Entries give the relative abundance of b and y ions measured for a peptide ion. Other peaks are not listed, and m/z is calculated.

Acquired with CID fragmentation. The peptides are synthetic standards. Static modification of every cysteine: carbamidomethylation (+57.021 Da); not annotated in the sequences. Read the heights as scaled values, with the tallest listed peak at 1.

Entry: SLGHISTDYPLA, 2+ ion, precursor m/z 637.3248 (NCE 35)
203.14  0.01 <y2>
300.19  0.40 <y3>
395.20  0.02 <b4>
463.26  0.13 <y4>
487.73  0.03 <b9(2+)>
508.29  0.06 <b5>
536.26  0.76 <b10(2+)>
578.28  0.30 <y5>
592.80  0.96 <b11(2+)>
595.32  0.04 <b6>
679.33  0.03 <y6>
696.37  0.03 <b7>
766.36  0.04 <y7>
811.39  0.14 <b8>
879.45  0.02 <y8>
974.46  1.00 <b9>
1071.51  0.01 <b10>
1073.53  0.02 <y10>

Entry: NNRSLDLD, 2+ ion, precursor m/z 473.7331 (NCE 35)
229.09  0.15 <b2>
247.13  0.23 <y2>
350.67  0.08 <b6(2+)>
359.69  0.01 <y6(2+)>
362.16  0.09 <y3>
385.19  0.13 <b3>
407.21  1.00 <b7(2+)>
416.71  0.03 <y7(2+)>
562.27  0.05 <y5>
585.31  0.29 <b5>
700.34  0.50 <b6>
718.37  0.08 <y6>
813.42  0.21 <b7>

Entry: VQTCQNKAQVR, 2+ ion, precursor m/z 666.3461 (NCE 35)
228.13  0.09 <b2>
274.19  0.12 <y2>
329.18  0.04 <b3>
402.25  0.26 <y3>
473.28  0.66 <y4>
489.21  0.02 <b4>
502.26  0.11 <y8(2+)>
552.78  1.00 <y9(2+)>
579.29  0.03 <b10(2+)>
601.38  0.29 <y5>
616.81  0.14 <y10(2+)>
617.27  0.50 <b5>
715.42  0.22 <y6>
731.31  0.03 <b6>
843.48  0.19 <y7>
859.41  0.06 <b7>
930.45  0.12 <b8>
1003.51  0.25 <y8>
1058.50  0.10 <b9>
1104.56  0.21 <y9>
1157.57  0.14 <b10>

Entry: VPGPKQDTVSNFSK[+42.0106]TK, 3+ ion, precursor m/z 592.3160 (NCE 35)
197.13  0.02 <b2>
248.16  0.05 <y2>
254.15  0.01 <b3>
326.69  0.04 <y5(2+)>
361.70  0.03 <b7(2+)>
383.71  0.04 <y6(2+)>
412.22  0.15 <b8(2+)>
418.27  0.25 <y3>
427.22  0.30 <y7(2+)>
461.75  0.31 <b9(2+)>
476.76  0.04 <y8(2+)>
479.30  0.06 <b5>
505.30  0.86 <y4>
527.28  0.03 <y9(2+)>
562.29  0.19 <b11(2+)>
607.36  0.02 <b6>
635.82  0.26 <b12(2+)>
652.37  0.55 <y5>
679.34  0.06 <b13(2+)>
722.38  0.11 <b7>
761.40  0.03 <y13(2+)>
764.39  0.05 <b14(2+)>
766.41  0.47 <y6>
789.91  0.24 <y14(2+)>
814.92  0.06 <b15(2+)>
823.43  0.22 <b8>
838.44  0.10 <y15(2+)>
853.44  1.00 <y7>
922.50  0.38 <b9>
952.51  0.07 <y8>
1009.53  0.07 <b10>
1053.56  0.01 <y9>
1123.57  0.01 <b11>

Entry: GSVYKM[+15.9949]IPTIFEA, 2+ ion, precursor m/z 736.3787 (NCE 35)
219.10  0.01 <y2>
366.17  0.25 <y3>
407.19  0.02 <b4>
479.25  0.03 <y4>
497.26  0.01 <b9(2+)>
535.29  0.02 <b5>
553.80  0.12 <b10(2+)>
580.30  0.03 <y5>
614.82  0.07 <y10(2+)>
627.33  0.34 <b11(2+)>
664.35  0.07 <y11(2+)>
677.35  1.00 <y6>
682.32  0.20 <b6>
691.85  0.86 <b12(2+)>
707.87  0.07 <y12(2+)>
790.43  0.03 <y7>
795.41  0.95 <b7>
892.46  0.05 <b8>
937.47  0.03 <y8>
993.51  0.09 <b9>
1065.56  0.05 <y9>
1106.59  0.75 <b10>
1228.63  0.04 <y10>
1253.66  0.20 <b11>